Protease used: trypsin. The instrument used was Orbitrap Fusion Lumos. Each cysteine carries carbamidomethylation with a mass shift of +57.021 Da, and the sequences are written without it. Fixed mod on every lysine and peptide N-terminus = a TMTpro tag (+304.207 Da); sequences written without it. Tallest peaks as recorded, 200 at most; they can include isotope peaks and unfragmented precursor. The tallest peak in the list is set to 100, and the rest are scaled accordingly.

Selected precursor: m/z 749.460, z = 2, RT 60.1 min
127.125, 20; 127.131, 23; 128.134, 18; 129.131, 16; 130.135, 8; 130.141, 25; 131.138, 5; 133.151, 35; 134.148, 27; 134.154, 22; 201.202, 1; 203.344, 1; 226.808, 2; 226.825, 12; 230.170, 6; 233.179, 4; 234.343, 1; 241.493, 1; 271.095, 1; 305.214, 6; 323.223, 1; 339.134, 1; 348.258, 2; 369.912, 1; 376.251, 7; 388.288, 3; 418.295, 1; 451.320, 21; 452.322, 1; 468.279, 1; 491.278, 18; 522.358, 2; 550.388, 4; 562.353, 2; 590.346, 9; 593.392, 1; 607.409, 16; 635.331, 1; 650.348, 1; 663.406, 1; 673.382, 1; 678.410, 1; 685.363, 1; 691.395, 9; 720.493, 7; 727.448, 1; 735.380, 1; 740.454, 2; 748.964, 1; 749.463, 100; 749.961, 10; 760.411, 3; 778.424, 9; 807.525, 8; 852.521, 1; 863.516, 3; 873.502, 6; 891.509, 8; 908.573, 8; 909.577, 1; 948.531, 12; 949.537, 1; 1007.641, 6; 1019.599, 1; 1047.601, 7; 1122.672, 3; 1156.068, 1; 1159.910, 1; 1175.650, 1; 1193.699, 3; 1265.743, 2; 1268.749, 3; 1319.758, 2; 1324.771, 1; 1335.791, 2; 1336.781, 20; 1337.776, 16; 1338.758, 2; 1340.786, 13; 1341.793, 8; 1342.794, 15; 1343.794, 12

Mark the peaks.
mz,ion
451.320,y1 +K
550.388,y2 +V
607.409,y3 +G
720.493,y4 +L
807.525,y5 +S
908.573,y6 +T
1007.641,y7 +V
1122.672,y8 +D
376.251,b1 +A
491.278,b2 +D
590.346,b3 +V
691.395,b4 +T
778.424,b5 +S
891.509,b6 +L
948.531,b7 +G
1047.601,b8 +V
673.382,b4-H2O
760.411,b5-H2O
873.502,b6-H2O
348.258,a1
562.353,a3
863.516,a6
1019.599,a8
740.454,precursor-H2O(2+)
749.463,precursor(2+)
305.214,whole tag
127.125,tag reporter
127.131,tag reporter
128.134,tag reporter
129.131,tag reporter
130.135,tag reporter
130.141,tag reporter
131.138,tag reporter
133.151,tag reporter
134.148,tag reporter
134.154,tag reporter
452.322,y1+i
749.961,precursor(2+)+i
909.577,y6+i
949.537,b7+i

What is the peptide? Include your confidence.
ADVTSLGVK (confident)

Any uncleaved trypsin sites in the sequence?
Zero.

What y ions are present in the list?
y1, y2, y3, y4, y5, y6, y7 and y8.

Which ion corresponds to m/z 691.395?
You are looking at b4 at m/z 691.395, which corresponds to the first 4 residues (ADVT), charge 1+.

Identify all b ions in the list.
b1, b2, b3, b4, b5, b6, b7 and b8.